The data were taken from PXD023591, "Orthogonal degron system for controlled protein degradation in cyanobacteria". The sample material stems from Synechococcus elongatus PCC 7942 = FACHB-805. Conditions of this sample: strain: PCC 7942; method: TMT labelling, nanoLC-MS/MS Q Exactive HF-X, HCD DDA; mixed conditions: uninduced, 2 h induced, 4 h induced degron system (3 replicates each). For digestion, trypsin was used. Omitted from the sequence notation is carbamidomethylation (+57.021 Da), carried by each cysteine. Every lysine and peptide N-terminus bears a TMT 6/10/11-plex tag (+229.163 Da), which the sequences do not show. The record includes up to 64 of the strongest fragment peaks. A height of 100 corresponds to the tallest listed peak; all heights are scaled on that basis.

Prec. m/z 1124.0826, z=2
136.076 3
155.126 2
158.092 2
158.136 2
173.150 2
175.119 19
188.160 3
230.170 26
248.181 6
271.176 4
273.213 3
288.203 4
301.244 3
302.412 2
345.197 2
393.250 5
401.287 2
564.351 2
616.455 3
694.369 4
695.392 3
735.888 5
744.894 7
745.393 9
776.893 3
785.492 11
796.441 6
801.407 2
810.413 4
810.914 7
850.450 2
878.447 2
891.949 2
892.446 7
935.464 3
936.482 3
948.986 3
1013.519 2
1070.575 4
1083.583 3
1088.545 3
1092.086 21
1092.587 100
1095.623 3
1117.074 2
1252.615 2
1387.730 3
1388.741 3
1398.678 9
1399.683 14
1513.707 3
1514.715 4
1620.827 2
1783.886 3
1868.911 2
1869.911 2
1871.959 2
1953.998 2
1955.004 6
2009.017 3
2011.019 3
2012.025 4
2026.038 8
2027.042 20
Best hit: M[+15.9949]KDFYYETMYILR [confident]
Mods: oxidation on M1; Precursor mass error: -0.7 ppm; Intensity explained: 36%; Bond coverage: 9 of 12; From protein: Small ribosomal subunit protein bS6 (rpsF, Q31SC5); Organism: Synechococcus elongatus; Measured neutral mass: 2246.151 Da; Residues the ladder does not order: M1-K2, F4-Y5, Y6-E7
Annotated peaks:
136.076 3 immonium Y
155.126 2 n/a
158.092 2 y1-NH3
158.136 2 n/a
173.150 2 n/a
175.119 19 y1
188.160 3 n/a
230.170 26 cleaved tag
248.181 6 n/a
271.176 4 y2-NH3
273.213 3 n/a
288.203 4 y2
301.244 3 n/a
302.412 2 n/a
345.197 2 n/a
393.250 5 n/a
401.287 2 y3
564.351 2 y4
616.455 3 n/a
694.369 4 n/a
695.392 3 y5
735.888 5 n/a
744.894 7 n/a
745.393 9 n/a
776.893 3 b8(2+)
785.492 11 b3-CH4SO
796.441 6 y6
801.407 2 n/a
810.413 4 n/a
810.914 7 n/a
850.450 2 n/a
878.447 2 n/a
891.949 2 n/a
892.446 7 n/a
935.464 3 n/a
936.482 3 n/a
948.986 3 n/a
1013.519 2 n/a
1070.575 4 n/a
1083.583 3 n/a
1088.545 3 y8
1092.086 21 p-CH4SO(2+)
1092.587 100 n/a
1095.623 3 b5-CH4SO
1117.074 2 n/a
1252.615 2 n/a
1387.730 3 b7-CH4SO
1388.741 3 b7-CH4SO M+1
1398.678 9 y10
1399.683 14 y10 M+1
1513.707 3 y11
1514.715 4 y11 M+1
1620.827 2 n/a
1783.886 3 n/a
1868.911 2 n/a
1869.911 2 n/a
1871.959 2 n/a
1953.998 2 n/a
1955.004 6 n/a
2009.017 3 n/a
2011.019 3 n/a
2012.025 4 n/a
2026.038 8 n/a
2027.042 20 n/a